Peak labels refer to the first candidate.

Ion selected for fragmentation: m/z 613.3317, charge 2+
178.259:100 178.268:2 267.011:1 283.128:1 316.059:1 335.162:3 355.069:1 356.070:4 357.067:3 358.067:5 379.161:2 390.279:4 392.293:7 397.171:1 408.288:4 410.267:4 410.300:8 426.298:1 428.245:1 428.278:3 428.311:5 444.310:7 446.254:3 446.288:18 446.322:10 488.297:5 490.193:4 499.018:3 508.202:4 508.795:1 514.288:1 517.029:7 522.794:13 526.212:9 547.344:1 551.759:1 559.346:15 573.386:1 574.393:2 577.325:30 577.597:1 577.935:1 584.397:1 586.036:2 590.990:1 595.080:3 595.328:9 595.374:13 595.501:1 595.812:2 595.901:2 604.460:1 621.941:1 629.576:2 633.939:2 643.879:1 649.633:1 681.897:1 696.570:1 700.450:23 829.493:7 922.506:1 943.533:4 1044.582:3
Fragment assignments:
- y2 +TY, 283.13
- y3 +N, 397.17
- y4 +E, 526.21
- b4, 488.30
- b6 +LV, 700.45
- b7 +E, 829.49
- b8 +N, 943.53
- b9 +T, 1044.58
- b9++, 522.79
- y3-H2O, 379.16
- y4-H2O, 508.20
Putative peptide: ARFILVENTY (prob. 99%)
Modified residues: none
Monoisotopic mass: 1224.6503 Da
Precursor error: -1.2 ppm
Bonds covered: 5 of 9
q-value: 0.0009
Protein match: Protein Niban 2 (NIBAN2, Q96TA1)
Protein positions: 528-537
Species: Homo sapiens

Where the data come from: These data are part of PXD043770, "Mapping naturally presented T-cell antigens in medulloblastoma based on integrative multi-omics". Derived from Homo sapiens. Sample details: material: brain tumor tissue; clinical group: medulloblastoma; extract: HLA class I immunoprecipitation (W6/32). The peptides were measured without protease digestion. The measurements used Orbitrap Fusion Lumos as the mass spectrometer and CID for fragmentation.